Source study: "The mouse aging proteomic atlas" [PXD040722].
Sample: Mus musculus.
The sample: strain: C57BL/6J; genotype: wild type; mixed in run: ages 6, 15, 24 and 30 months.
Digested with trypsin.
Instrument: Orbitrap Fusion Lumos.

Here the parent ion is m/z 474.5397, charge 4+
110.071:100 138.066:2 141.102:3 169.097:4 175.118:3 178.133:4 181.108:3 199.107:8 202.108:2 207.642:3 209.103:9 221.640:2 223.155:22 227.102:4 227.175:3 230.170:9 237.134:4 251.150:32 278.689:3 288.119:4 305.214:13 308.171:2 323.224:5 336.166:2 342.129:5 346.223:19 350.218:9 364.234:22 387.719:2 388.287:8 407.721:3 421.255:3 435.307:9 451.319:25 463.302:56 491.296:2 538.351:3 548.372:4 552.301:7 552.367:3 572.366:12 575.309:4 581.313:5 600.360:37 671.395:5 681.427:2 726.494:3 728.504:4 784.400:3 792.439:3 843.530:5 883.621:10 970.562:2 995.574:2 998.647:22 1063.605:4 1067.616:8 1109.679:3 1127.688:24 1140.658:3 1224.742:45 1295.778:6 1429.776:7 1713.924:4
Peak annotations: 110.071 = H immonium; 463.302 = b4; 1224.742 = y5; 600.360 = b5; 251.150 = b2; 451.319 = y1; 1127.688 = y4; 998.647 = y3; 223.155 = a2; 364.234 = b3; 346.223 = b3-H2O; 305.214 = intact tag; 572.366 = a5; 883.621 = y2; 350.218 = int LVH; 435.307 = a4; 209.103 = int HA; 199.107 = int PE-CO; 1295.778 = y6; 342.129 = int PED; 671.395 = b6; 169.097 = int AP; 227.102 = int PE; 237.134 = int VH; 227.175 = int LL; 181.108 = int HA-CO; 1109.679 = y4-H2O; 141.102 = int AP-CO; 421.255 = int LVHA; 308.171 = int VHA
Peptide call: HLLVHAPEDK[+304.2071]K[+304.2071] - very strong, 99%
Intensity explained: 80% | Backbone bonds with an ion: 9 of 10 | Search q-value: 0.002 | From protein: ATP-citrate synthase (Acly, Q91V92) | Precursor neutral mass: 1894.130 Da